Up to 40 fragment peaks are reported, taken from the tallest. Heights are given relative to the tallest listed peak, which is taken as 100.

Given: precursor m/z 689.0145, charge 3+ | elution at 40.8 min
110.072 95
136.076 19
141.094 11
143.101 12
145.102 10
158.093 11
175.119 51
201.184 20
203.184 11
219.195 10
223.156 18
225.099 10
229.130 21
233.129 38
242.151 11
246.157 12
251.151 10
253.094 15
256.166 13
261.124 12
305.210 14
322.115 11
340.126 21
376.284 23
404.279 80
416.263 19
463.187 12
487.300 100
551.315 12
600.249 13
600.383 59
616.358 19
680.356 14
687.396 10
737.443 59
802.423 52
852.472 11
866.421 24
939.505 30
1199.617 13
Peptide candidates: {"(+304.21)-VM(+15.99)EADPYSDHIAAVAR": 0.99}
Theoretical neutral mass: 2064.0253 Da | Matched intensity: 93% | Backbone bonds with an ion: 12 of 15 | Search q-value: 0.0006 | Source protein: WD repeat-containing protein 75 (Wdr75, A6INT4)
Assigned peaks: y1 at 175.119, y2 at 246.157, y4 at 416.263, y5 at 487.300, y6 at 600.383, y7 at 737.443, y8 at 852.472, y9 at 939.505, y11 at 1199.617, b1 at 404.279, b2 at 551.315, b3 at 680.356, b5 at 866.421, y1-NH3 at 158.093, y2-NH3 at 229.130, b3-CH4SO at 616.358, b4-CH4SO at 687.396, b5-CH4SO at 802.423, a1 at 376.284, int. HI-CO at 223.156, int. DH-CO at 225.099, int. PY-CO at 233.129, int. AAV at 242.151, int. HI at 251.151, int. DH at 253.094, int. IAA at 256.166, int. PY at 261.124, int. SDH-H2O at 322.115, int. SDH at 340.126, int. DPYS at 463.187, int. PYSDH at 600.249, immonium H at 110.072, immonium Y at 136.076, tag ion at 305.210

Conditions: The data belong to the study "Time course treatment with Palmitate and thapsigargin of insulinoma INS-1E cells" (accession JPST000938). Taxon: Rattus rattus. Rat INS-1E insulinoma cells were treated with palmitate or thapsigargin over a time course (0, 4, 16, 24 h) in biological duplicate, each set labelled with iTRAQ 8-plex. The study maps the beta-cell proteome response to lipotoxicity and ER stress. The sample: material: INS-1E insulinoma cells; strain: INS-1E. For digestion, trypsin was used. Fragmentation: HCD; instrument: LTQ Orbitrap Velos.